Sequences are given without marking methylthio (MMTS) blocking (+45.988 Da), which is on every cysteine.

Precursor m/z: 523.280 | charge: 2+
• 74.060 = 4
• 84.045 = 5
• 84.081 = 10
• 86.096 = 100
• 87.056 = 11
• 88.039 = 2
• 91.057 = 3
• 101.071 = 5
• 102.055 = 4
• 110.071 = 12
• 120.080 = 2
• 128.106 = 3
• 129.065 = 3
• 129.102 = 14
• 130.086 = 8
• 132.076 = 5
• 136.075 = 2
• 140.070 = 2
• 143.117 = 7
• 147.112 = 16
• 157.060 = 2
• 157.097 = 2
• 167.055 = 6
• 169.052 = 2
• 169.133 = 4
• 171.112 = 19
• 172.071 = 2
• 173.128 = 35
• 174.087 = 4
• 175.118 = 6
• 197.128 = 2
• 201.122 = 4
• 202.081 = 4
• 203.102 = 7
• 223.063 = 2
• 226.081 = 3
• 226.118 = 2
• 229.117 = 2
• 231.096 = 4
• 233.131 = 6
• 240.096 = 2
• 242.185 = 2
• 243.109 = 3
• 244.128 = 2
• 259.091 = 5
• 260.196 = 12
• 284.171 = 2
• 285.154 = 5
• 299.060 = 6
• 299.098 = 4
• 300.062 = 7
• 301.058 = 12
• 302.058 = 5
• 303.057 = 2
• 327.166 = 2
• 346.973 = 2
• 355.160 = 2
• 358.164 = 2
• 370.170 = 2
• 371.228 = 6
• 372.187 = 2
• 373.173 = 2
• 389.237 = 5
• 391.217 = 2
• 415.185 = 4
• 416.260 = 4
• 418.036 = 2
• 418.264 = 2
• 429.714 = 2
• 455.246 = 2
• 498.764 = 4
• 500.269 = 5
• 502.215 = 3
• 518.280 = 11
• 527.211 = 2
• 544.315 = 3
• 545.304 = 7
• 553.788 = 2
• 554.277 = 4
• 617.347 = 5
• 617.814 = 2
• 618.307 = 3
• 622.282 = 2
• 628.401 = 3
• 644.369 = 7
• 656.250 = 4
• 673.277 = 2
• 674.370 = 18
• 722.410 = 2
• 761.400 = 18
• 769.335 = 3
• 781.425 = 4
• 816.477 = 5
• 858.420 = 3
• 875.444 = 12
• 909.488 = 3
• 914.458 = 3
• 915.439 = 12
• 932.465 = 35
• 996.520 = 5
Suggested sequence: IGNSGVEEIK
Match confidence: 99%
Modifications: none; Calculated monoisotopic mass: 1044.5451 Da; Cleavages seen: 9 of 9; Protein: Serine/threonine-protein kinase 38-like (STK38L, Q9Y2H1); Residues: 369-378; Protein's organism: Homo sapiens; Neutral mass: 1044.545 Da; Order not shown by the fragments: none
Fragment assignments:
84.045	immonium E-H2O
84.081	immonium K-NH3
86.096	immonium L/I
87.056	immonium N
102.055	immonium E
129.102	y1-H2O
130.086	y1-NH3
143.117	a2
147.112	y1
157.097	int. GV
171.112	b2
172.071	int. GN
174.087	int. NS-CO
201.122	int. VE-CO
202.081	int. NS
226.118	int. SGV-H2O
229.117	int. VE
231.096	int. EE-CO
242.185	y2-H2O
244.128	int. SGV
259.091	int. EE
260.196	y2
285.154	b3
355.160	b4-NH3
371.228	y3-H2O
372.187	b4
373.173	int. SGVE
389.237	y3
429.714	y8-NH3++
500.269	y4-H2O
518.280	y4
617.347	y5
674.370	y6
761.400	y7
769.335	b8-NH3
858.420	y8-NH3
875.444	y8
914.458	y9-H2O
915.439	y9-NH3
932.465	y9

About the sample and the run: Derived from Homo sapiens. Experimental condition: strain: HEK293T; material: cells (anti-FLAG immunoprecipitate); treatment: empty vector control; time: 48 h after transfection; extract: glycine eluate, trypsin digest. Cleaved with trypsin. Setup: Q Exactive, HCD.